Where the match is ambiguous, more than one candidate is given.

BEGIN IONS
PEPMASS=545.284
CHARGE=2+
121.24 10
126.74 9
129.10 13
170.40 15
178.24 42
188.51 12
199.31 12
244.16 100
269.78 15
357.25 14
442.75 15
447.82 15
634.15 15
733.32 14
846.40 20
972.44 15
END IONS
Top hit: KNDM[+15.9949]EVLPK
Reliability: 90%
Alternative assignments: nothing close
Modified residues: oxidation on M4
Monoisotopic mass: 1088.5536 Da
Explained intensity: 48%
Backbone bonds with an ion: 2 of 8
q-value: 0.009
Neutral mass: 1088.553 Da
Residues the ladder does not order: K1-V6, P8-K9
Annotation: 244.16: y2 | 846.40: b7 | 733.32: b6 | 357.25: y3 | 129.10: y1-18

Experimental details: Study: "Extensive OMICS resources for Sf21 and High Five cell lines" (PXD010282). Species listed for the study: Spodoptera frugiperda and Trichoplusia ni. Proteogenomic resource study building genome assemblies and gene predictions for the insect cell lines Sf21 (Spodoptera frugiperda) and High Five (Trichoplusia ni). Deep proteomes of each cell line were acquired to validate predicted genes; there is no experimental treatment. Digested with trypsin. Processing: isotope clusters collapsed and converted to charge 1; other peaks left as measured.